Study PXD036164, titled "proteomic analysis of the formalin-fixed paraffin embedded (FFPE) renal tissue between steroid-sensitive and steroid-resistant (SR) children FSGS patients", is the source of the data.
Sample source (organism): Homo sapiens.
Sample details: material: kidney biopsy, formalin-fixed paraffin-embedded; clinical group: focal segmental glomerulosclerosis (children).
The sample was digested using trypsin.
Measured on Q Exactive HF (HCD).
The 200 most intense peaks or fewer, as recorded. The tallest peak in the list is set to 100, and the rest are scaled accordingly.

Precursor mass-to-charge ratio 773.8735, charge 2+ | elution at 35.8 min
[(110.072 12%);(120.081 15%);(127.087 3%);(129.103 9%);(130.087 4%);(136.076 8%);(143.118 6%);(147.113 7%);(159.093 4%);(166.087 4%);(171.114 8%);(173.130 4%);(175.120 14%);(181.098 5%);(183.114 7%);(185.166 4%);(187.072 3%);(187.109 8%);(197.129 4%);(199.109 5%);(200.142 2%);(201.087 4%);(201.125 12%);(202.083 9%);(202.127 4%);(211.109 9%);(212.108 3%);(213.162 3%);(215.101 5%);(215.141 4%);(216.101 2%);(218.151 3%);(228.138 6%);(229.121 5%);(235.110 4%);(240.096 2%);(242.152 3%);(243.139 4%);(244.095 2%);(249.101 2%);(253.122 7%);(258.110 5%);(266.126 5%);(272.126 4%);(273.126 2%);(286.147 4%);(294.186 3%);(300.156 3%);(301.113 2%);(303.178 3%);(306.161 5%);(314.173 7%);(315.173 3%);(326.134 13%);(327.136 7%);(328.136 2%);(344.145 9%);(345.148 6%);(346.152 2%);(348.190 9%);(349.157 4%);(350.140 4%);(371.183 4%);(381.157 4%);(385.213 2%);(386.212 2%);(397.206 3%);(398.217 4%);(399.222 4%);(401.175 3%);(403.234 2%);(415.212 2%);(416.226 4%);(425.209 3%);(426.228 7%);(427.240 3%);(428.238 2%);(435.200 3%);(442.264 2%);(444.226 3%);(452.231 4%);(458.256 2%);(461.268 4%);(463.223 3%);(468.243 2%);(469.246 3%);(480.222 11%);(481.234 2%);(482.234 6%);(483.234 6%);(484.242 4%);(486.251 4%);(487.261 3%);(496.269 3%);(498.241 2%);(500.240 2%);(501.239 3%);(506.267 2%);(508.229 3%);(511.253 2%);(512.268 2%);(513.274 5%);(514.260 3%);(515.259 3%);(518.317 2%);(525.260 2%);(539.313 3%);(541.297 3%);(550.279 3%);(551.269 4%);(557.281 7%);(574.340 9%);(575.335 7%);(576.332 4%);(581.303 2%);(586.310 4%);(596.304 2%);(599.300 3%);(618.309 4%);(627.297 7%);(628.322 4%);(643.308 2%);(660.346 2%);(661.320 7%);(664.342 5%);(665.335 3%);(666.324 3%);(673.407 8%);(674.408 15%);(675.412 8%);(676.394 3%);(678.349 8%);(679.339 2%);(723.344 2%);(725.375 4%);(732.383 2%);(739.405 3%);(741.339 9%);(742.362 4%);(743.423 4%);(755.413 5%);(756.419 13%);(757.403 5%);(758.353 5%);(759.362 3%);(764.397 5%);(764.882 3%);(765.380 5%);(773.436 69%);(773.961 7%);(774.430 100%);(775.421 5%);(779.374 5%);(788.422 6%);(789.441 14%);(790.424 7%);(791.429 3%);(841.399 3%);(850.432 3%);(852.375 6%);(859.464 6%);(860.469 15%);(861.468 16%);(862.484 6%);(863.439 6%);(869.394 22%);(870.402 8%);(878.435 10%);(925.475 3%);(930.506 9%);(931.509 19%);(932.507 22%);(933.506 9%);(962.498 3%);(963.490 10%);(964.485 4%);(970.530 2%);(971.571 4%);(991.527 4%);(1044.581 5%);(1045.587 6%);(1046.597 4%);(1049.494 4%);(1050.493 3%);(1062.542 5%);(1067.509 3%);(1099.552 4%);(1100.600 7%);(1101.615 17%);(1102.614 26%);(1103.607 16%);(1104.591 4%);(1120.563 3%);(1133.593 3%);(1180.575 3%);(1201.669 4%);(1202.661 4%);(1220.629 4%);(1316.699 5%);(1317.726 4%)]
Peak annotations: 110.072 -> imm(H), 120.081 -> imm(F), 166.087 -> y1, 235.110 -> y2-H2O, 249.101 -> b2-NH3, 253.122 -> y2, 266.126 -> b2, 349.157 -> y3-H2O, 350.140 -> y3-NH3, 381.157 -> b3, 435.200 -> b7 2+, 452.231 -> a4, 463.223 -> y4-NH3, 480.222 -> b4, 581.303 -> y5, 599.300 -> a5, 627.297 -> b5, 660.346 -> y6-H2O, 661.320 -> y6-NH3, 678.349 -> y6, 741.339 -> b6, 841.399 -> a7, 852.375 -> b7-NH3, 869.394 -> b7, 870.402 -> b7 iso1, 1049.494 -> b9-H2O, 1050.493 -> b9-H2O iso1, 1067.509 -> b9, 1180.575 -> b10
Likeliest peptide: HQDVFNQPTLNSF (99%)
Mods: none
Theoretical neutral mass: 1545.7212 Da
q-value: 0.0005
Protein match: Fumarylacetoacetase (FAH, P16930)
Location: 58-70
Measured neutral mass: 1545.732 Da
Specificity: one end was not made by the enzyme
Residues whose order the peaks leave open: H1-Q2